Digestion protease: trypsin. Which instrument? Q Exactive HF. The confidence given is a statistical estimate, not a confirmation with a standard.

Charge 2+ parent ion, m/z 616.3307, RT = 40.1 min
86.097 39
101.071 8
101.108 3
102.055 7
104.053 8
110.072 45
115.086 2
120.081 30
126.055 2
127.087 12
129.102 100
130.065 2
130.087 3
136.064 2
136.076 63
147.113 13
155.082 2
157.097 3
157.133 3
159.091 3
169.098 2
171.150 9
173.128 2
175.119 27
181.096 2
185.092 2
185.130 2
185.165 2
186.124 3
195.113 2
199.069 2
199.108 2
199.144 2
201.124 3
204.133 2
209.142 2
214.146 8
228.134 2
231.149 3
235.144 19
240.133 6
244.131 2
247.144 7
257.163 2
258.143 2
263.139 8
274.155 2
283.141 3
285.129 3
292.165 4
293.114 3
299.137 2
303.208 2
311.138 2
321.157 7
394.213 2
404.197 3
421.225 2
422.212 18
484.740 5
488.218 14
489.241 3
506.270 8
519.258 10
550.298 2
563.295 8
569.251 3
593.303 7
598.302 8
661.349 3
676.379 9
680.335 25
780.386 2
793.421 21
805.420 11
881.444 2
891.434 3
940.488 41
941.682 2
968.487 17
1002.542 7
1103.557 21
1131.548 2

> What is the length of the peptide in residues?
10 amino acid residues.

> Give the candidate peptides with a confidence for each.
KYFLSSPAYR
Assignment confidence: 90%

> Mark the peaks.
y1 = 175.119, y4 = 506.270, y5 = 593.303, y6 = 680.335, y7 = 793.421, y8 = 940.488, y9 = 1103.557, b2 = 292.165, y2-NH3 = 321.157, y4-NH3 = 489.241, b2-H2O = 274.155, b3-H2O = 421.225, b3-NH3 = 422.212, b7-H2O = 805.420, a1 = 101.108, internal SP-CO = 157.097, internal PA = 169.098, internal LS-CO = 173.128, internal SP = 185.092, internal LS = 201.124, internal YF = 311.138, imm L/I = 86.097, imm F = 120.081, imm Y = 136.076

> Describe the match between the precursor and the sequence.
m/z calculated: 616.3271. Resulting error: +5.8 ppm.

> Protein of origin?
dynamin GTPase (DPMN_149681, A0A9D4J4X5), residues 203 to 212.